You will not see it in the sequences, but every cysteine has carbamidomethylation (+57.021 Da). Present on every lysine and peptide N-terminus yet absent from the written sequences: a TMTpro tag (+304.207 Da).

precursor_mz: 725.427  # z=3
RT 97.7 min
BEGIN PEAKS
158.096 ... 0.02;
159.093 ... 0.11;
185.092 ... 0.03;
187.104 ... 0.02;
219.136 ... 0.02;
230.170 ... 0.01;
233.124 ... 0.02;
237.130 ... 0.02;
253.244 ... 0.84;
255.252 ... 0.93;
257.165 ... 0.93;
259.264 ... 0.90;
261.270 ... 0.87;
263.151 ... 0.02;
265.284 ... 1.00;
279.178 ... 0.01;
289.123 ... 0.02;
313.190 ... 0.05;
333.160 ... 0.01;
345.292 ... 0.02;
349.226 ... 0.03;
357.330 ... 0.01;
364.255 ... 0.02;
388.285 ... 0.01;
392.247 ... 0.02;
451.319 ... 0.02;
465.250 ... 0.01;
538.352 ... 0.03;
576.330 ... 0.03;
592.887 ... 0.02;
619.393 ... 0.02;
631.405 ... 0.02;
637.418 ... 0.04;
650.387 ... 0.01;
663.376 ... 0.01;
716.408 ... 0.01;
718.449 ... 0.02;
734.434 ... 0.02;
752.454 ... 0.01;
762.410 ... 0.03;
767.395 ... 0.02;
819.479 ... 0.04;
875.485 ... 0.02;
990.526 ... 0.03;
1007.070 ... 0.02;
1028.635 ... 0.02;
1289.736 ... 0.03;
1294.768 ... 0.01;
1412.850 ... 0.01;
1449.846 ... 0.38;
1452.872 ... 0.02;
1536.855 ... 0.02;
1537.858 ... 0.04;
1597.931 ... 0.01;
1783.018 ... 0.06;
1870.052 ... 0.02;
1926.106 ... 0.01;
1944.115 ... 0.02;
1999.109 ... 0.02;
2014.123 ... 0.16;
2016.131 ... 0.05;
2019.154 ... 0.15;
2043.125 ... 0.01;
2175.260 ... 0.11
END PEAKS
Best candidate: SPSWIDKDVSK 0.90
Modifications: only the fixed ones
Share of listed intensity explained: 7%
Bonds covered: 9 of 10
Observed mass: 2173.259 Da
Residues the ladder does not order: P2-S3
Fragment assignments:
ion	m/z
imm(W)	159.093
a(1)	364.255
b(1)	392.247
y(1)	451.319
y(2)	538.352
b(3)	576.330
y(5) 2+	592.887
y(3)	637.418
y(6) 2+	650.387
y(4)-H2O	734.434
y(4)	752.454
b(4)	762.410
b(5)	875.485
b(6)	990.526
y(7)	1412.850
b(8)	1537.858
y(10)	1783.018

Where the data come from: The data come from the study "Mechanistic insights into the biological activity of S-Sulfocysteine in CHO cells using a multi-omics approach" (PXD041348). Organism of origin: Cricetulus griseus. Conditions of this sample: run type: fraction series; strain: CHO-K1 GS; material: cells; extract: tryptic peptides, high pH reversed-phase fraction; fraction: fraction 3. Protease used: trypsin. Spectra from timsTOF Pro.